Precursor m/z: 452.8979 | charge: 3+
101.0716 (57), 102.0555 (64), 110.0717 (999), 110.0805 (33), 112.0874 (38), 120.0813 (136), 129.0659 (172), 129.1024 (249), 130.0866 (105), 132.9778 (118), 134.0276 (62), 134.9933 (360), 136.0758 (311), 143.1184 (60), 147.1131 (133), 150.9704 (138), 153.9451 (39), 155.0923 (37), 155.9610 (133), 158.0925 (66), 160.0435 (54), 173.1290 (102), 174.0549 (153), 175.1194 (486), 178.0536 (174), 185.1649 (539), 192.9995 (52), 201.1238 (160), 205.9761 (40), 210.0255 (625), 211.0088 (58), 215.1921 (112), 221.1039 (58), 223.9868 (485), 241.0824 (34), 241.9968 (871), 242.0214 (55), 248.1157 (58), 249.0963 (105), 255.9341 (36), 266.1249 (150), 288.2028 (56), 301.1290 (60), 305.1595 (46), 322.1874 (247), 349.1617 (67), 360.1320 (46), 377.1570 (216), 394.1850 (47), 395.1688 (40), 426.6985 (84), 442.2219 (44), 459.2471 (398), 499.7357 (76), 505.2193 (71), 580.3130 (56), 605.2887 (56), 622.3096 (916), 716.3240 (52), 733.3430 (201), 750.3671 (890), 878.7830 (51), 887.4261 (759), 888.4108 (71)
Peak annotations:
175.1194 y1 +R
322.1874 y2 +F
459.2471 y3 +H
622.3096 y4 +Y
750.3671 y5 +Q
887.4261 y6 +H
158.0925 y1-17
305.1595 y2-17
442.2219 y3-17
605.2887 y4-17
733.3430 y5-17
499.7357 y7-17(2+)
185.1649 a2
266.1249 internal QH
301.1290 internal YH
377.1570 internal EQH-18
394.1850 internal QHQ
395.1688 internal EQH
101.0716 imm. Q
102.0555 imm. E
110.0717 imm. H
112.0874 imm. R-17
120.0813 imm. F
136.0758 imm. Y
What it could be:
1. LVEQHQYHFR (very high, 99%)
Formula: C62H89N19O16
Precursor error: -1.2 ppm
Explained intensity: 56%
Bond coverage: 6 of 9
Precursor neutral mass: 1355.672 Da
Order not shown by the fragments: L1-Q4

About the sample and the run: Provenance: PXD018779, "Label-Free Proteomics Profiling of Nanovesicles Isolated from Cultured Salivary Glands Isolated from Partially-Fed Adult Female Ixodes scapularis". This sample is of Ixodes scapularis origin. Protein digestion was performed with trypsin. The instrument used was Q Exactive HF.